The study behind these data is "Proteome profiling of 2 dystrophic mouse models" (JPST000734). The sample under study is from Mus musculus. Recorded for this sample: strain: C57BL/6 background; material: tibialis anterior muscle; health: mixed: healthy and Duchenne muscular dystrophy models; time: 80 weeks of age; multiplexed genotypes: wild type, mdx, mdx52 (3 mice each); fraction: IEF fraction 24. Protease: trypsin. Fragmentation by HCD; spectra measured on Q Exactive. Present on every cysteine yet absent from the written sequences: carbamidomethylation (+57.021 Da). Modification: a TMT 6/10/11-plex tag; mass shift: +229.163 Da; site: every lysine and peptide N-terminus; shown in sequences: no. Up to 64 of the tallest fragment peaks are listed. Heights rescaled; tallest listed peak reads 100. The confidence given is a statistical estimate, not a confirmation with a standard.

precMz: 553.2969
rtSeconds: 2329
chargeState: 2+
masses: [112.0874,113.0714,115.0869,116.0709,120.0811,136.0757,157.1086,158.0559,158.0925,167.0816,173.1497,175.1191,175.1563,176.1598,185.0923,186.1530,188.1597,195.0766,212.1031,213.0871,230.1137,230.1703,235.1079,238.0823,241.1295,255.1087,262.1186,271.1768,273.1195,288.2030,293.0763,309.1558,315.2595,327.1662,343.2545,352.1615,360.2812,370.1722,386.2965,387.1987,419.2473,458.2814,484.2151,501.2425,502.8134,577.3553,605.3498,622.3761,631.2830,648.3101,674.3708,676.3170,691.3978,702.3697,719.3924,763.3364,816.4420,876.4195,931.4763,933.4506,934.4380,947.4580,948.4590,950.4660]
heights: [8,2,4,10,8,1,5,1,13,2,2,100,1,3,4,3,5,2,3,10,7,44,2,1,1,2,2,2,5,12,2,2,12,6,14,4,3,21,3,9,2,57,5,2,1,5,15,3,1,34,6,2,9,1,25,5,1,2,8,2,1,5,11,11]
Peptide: LDFNPDR
P(correct): 99%
Mods: only the fixed ones; Formula: C46[13C]4H77N12[15N]O15; Error: +2.3 ppm; Share of listed intensity explained: 77%; Bond coverage: 6 of 6; From protein: Lanosterol 14-alpha demethylase (Cyp51a1, Q8K0C4); Protein positions: 419-425
Labelled peaks: [(112.0874, "immonium R-17"), (120.0811, "immonium F"), (157.1086, "y1-18"), (158.0925, "y1-17"), (175.1191, "y1"), (185.0923, "internal-PD-28"), (212.1031, "internal-NP"), (213.0871, "internal-PD"), (230.1703, "tag ion"), (262.1186, "internal-FN"), (273.1195, "y2-17"), (315.2595, "a1"), (343.2545, "b1"), (370.1722, "y3-17"), (387.1987, "y3"), (458.2814, "b2"), (484.2151, "y4-17"), (501.2425, "y4"), (577.3553, "a3"), (605.3498, "b3"), (631.2830, "y5-17"), (648.3101, "y5"), (691.3978, "a4"), (702.3697, "b4-17"), (719.3924, "b4"), (763.3364, "y6"), (816.4420, "b5"), (931.4763, "b6")]